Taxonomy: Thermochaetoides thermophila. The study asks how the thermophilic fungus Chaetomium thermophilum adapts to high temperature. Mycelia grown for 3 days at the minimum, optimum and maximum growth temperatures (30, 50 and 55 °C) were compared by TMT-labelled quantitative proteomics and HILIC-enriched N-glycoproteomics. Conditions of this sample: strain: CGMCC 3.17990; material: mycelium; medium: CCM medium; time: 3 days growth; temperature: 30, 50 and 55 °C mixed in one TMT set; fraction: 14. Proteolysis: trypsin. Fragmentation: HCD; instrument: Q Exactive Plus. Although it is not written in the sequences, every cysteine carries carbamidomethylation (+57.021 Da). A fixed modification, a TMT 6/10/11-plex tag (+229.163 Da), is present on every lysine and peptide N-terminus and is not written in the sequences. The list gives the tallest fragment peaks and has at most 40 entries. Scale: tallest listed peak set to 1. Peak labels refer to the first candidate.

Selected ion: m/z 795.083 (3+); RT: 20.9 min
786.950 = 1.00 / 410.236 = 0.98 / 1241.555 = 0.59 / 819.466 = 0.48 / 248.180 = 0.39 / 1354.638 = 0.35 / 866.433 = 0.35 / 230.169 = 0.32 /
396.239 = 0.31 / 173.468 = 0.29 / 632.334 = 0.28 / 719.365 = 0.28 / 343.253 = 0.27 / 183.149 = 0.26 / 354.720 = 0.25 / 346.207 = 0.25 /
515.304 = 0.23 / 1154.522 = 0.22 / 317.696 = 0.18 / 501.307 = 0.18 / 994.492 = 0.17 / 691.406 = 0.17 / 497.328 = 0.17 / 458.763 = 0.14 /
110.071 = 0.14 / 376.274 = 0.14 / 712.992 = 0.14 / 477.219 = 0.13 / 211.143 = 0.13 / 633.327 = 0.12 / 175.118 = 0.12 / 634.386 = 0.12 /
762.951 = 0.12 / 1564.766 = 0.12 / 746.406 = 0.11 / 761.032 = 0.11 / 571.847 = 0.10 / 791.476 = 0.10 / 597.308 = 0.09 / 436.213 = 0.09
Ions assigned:
mz,ion
175.12,y_1
436.21,y_4
632.33,y_6
719.37,y_7
866.43,y_8
994.49,y_9
1154.52,y_10
1241.56,y_11
1354.64,y_12
1564.77,y_14
343.25,b_1
497.33,b_3
634.39,b_4
317.70,b_4^2+
691.41,b_5
346.21,b_5^2+
819.47,b_6
410.24,b_6^2+
458.76,b_7^2+
515.30,b_8^2+
571.85,b_9^2+
183.15,int PI-28
211.14,int PI
477.22,int PGHGQ
110.07,imm H
230.17,whole tag
Proposed peptide: IPGHGQPILSCQFSPVSSSR
Confidence: secure
Molecular formula: C101[13C]4H168N29[15N]O31S
Monoisotopic mass: 2382.2317 Da
Cleavages seen: 15 of 19
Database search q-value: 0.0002
From protein: Ribosome assembly protein 4 (CTHT_0055700, G0SC29)
Precursor neutral mass: 2382.227 Da